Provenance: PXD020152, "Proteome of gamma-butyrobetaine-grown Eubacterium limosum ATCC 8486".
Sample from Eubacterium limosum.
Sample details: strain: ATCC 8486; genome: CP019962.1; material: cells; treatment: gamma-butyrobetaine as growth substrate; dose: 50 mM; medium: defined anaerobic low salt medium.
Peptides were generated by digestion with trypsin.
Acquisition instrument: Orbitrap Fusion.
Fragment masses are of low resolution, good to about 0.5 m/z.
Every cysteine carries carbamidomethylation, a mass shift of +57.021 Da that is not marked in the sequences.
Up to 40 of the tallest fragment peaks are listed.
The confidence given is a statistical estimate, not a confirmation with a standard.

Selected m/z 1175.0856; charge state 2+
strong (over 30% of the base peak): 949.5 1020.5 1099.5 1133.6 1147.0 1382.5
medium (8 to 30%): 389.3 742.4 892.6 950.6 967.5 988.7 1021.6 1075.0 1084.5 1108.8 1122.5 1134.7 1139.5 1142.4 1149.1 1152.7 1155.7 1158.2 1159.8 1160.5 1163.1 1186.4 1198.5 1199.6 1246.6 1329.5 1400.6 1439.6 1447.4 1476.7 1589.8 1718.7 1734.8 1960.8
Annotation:
* 389.3 = y3+
* 742.4 = b6-H2O+
* 892.6 = y8+
* 949.5 = y9+
* 950.6 = y9+ M+1
* 988.7 = b8+
* 1020.5 = y10+
* 1021.6 = y10+ M+1
* 1075.0 = y19++
* 1133.6 = y11+
* 1134.7 = y11+ M+1
* 1198.5 = b10-H2O+
* 1246.6 = y12+
* 1329.5 = b11+
* 1382.5 = b12-H2O+
* 1400.6 = b12+
* 1439.6 = b13-H2O+
* 1476.7 = y14+
* 1589.8 = y15+
* 1718.7 = y16+
* 1734.8 = b16+
* 1960.8 = b18+
Interpretation: TVEWDEIDDIIAGGGYLLDVR
Certainty: 0.99
Other candidates: n/a
Modifications: none | Elemental formula: C105H161N25O36 | Intensity explained: 59% | Bonds covered: 12 of 20 | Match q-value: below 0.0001 | Measured neutral mass: 2348.157 Da